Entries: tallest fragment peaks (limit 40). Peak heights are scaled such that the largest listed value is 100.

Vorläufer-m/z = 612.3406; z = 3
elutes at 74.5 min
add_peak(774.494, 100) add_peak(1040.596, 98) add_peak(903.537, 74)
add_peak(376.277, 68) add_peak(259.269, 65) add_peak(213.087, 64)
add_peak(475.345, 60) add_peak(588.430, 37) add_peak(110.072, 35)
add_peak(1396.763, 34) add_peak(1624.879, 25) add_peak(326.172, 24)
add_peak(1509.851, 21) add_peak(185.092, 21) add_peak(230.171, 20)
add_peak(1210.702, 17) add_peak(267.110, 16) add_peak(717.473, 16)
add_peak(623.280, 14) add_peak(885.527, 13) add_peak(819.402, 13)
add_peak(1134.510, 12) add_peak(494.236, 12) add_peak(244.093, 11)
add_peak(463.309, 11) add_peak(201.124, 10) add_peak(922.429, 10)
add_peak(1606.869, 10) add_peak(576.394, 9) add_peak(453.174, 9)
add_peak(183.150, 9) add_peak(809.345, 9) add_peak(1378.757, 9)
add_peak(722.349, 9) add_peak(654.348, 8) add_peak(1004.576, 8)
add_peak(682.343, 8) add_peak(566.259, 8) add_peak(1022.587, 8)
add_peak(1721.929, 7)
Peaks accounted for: y_1 +K(tmt) 376.277; y_2 +V 475.345; y_3 +I 588.430; y_4 +E 717.473; y_5 +G 774.494; y_6 +E 903.537; y_7 +H 1040.596; y_9 +GI 1210.702; y_11 +GE 1396.763; y_12 +I 1509.851; y_13 +D 1624.879; y_14 +P 1721.929; b_3 +LPD 326.172; b_7 682.343; y_6-H2O 885.527; y_7-H2O 1022.587; y_11-H2O 1378.757; y_13-H2O 1606.869; a_2 183.150; a_7 654.348; internal-PD-CO 185.092; internal-PD 213.087; internal-GEG 244.093; internal-HE 267.110; internal-HEGE 453.174; imm H 110.072; whole tag 230.171
Best match: LPDIGEGIHEGEIVK(tmt)
Posterior probability: 0.99
Calculated monoisotopic mass: 1834.0039 Da | Precursor error: -2.1 ppm | Intensity explained: 81% | Organism: Bacillus subtilis | Stretches of unproven order: G5-E6

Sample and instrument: Sample: Bacillus subtilis PY79. Recorded for this sample: strain: PY79; material: mature spores; extract: high pH reversed-phase peptide fraction; fraction: 1. Cleavage enzyme: trypsin. The instrument used was Orbitrap Fusion.